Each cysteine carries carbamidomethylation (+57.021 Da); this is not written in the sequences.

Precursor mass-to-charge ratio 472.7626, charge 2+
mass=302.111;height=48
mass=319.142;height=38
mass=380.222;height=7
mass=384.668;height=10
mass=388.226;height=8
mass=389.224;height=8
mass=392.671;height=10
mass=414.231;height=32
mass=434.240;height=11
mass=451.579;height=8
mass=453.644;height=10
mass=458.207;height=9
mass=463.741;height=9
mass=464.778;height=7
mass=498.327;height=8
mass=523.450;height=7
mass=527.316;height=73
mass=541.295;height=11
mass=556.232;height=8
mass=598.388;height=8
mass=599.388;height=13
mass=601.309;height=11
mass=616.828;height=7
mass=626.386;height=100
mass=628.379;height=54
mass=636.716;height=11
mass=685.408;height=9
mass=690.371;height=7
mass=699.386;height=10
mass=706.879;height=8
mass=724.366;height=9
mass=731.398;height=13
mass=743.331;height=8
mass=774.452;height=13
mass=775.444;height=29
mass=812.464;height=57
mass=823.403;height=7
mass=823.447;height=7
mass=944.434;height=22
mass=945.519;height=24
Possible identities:
* AK(+86.04)QIVWN (prob. 90%)
Chemical formula: C44H69N11O12
Precursor mass error: -2.2 ppm
Cleavages seen: 4 of 6
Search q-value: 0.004
Source protein: Phosphoglycerate kinase 1 (Pgk1, P09411)
Protein positions: 331-337
Observed mass: 943.511 Da
Residues the ladder does not order: A1-Q3
Ions assigned: 319.142 y2, 414.231 b3, 527.316 b4, 626.386 b5, 812.464 b6, 302.111 y2-NH3, 598.388 a5

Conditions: Sample from Mus musculus. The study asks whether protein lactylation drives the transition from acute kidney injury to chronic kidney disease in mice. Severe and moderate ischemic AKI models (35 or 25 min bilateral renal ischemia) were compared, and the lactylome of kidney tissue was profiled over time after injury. Recorded for this sample: material: kidney. The proteins were cleaved with trypsin. The mass spectrometer used for acquisition was timsTOF Pro. Note that fragments of known charge are reported as if singly charged.